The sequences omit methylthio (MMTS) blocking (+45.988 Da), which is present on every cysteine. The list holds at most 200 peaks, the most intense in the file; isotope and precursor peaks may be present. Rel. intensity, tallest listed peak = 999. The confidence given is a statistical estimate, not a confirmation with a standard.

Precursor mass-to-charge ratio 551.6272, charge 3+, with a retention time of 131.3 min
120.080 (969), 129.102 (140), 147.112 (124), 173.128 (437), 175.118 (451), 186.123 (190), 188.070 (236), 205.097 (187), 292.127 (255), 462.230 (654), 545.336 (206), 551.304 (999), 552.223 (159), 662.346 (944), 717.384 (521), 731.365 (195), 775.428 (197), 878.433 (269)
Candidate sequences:
#1 KPYINDFLSLASER	90%
Formula: C75H117N19O23
Precursor error: +1.7 ppm
Bonds covered: 5 of 13
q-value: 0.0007
Neutral mass: 1651.860 Da
Residues the ladder does not order: K1-D6, S9-L10, A11-E13
Fragment ions:
ion	m/z
imm F	120.080
y_1	175.118
y_4	462.230
y_6	662.346
b_6	731.365
y_7	775.428
b_7	878.433

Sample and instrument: The sample analysed here came from Saccharomyces cerevisiae. Recorded for this sample: material: whole cell lysate, affinity pulldown eluate; medium: YPD; time: mid-exponential phase. Enzyme used for proteolysis: trypsin. For these measurements the instrument was Q Exactive.